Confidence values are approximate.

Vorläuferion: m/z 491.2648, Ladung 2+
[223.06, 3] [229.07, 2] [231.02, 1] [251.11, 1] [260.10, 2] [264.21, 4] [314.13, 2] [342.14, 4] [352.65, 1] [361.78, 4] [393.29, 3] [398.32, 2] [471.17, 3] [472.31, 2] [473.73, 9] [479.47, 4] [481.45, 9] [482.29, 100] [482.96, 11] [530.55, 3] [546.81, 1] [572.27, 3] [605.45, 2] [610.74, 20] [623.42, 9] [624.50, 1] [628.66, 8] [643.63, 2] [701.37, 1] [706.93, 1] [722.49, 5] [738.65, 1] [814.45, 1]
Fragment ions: 482.29 is prec-18(2+); 623.42 is y5; 722.49 is y6; 342.14 is b3-17; 361.78 is y6(2+); 264.21 is y2; 471.17 is b4-17; 393.29 is y3; 572.27 is b5-17; 624.50 is y5 M+1
Rank 1: QMVETELK[Label:2H(4)] (0.99)
Formula: C41H68[2H]4N10O15S | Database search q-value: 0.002 | Protein match: 14-3-3 protein epsilon (YWHAE, P62258) | Position in protein: 87-94 | Species: Homo sapiens | Residues whose order the peaks leave open: Q1-M2, E4-T5, L7-K8

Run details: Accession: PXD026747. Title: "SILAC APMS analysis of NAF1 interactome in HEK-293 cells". The sample under study is from Homo sapiens. Experimental condition: strain: Flp-In T-REx 293; material: cells; time: 3 h induction. Proteins were digested with trypsin. MS used: LTQ Orbitrap Elite. Fragments were measured at unit resolution, so match them within 0.5 m/z.